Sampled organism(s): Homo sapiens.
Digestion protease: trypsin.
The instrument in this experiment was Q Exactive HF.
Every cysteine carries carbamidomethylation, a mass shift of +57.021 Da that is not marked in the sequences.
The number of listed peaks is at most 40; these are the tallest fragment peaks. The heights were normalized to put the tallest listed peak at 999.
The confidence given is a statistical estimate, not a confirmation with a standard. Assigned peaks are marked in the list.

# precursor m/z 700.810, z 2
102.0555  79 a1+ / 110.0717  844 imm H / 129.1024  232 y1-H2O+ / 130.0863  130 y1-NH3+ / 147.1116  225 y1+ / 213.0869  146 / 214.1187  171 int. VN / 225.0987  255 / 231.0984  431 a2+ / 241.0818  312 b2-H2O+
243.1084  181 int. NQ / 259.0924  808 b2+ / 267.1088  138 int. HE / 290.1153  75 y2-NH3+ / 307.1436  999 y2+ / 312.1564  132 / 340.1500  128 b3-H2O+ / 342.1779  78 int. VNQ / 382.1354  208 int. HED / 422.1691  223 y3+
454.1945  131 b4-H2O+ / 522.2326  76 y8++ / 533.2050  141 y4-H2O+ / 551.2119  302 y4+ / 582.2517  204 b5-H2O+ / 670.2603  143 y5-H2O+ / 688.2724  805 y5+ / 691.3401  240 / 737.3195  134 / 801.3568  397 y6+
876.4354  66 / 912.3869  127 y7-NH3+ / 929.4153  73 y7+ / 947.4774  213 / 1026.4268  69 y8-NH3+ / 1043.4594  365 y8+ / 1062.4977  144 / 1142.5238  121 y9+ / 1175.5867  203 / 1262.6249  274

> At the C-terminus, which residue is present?
Lysine (K).

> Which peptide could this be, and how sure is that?
EEVNQIHEDCK [0.99]

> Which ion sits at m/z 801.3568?
The peak at m/z 801.3568 is the ion y6+, which here means the last 6 residues (IHEDCK), charge 1+.

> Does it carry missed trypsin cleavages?
None were missed.

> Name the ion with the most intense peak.
The peak at m/z 307.1436 is assigned to y2+, which represents the last 2 residues (CK), charge 1+.

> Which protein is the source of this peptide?
Alanine--glyoxylate aminotransferase 2, mitochondrial (AGXT2, Q9BYV1), residues 455 to 465.